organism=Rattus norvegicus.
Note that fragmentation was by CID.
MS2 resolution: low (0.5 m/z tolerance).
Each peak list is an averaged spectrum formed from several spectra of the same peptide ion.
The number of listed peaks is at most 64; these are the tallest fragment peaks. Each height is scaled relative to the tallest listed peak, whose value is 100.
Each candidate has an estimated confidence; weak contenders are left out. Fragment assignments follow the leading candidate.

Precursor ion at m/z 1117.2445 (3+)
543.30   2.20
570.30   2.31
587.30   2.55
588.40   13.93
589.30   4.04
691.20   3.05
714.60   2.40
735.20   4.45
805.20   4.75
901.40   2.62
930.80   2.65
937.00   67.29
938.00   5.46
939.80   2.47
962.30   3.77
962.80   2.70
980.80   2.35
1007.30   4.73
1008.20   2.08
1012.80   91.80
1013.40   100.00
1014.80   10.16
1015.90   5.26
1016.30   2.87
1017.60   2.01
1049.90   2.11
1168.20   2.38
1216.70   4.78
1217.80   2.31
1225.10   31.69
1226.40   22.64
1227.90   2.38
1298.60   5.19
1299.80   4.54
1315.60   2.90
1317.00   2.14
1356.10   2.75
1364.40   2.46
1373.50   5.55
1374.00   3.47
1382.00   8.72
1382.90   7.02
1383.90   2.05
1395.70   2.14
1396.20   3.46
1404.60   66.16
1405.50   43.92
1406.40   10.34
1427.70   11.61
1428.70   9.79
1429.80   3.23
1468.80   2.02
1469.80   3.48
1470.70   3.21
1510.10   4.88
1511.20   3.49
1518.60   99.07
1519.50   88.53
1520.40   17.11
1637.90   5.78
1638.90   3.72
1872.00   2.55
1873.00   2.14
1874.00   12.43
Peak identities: y5 (588.40), y11 (1216.70), y13 +PN (1427.70), y13(2+) (714.60), y15 +PI (1637.90), y17 +PH (1872.00), y17(2+) (937.00), y19(2+) +GV (1014.80), y23(2+) (1225.10), y26(2+) +PNF (1404.60), y27(2+) +M (1469.80), y28(2+) +P (1518.60), y28(3+) (1012.80), b4 (543.30), b7 +PNF (901.40), b17(2+) (962.30), b25(2+) (1382.00), y5-H2O (570.30), y5 13C (589.30), y11 13C (1217.80), y13 13C (1428.70), y15 13C (1638.90), y17 13C (1873.00)
Matches:
* WQPMPNFPQPVGVPHPIPNPSFLAIPTNEK	very likely, 90%
Modified residues: none; Chemical formula: C158H233N39O40S; Monoisotopic mass: 3348.7118 Da; Cleavages seen: 10 of 29; Source protein: Kappa-casein (Csn3, P04468); Residues: 94-123; Taxon: Rattus norvegicus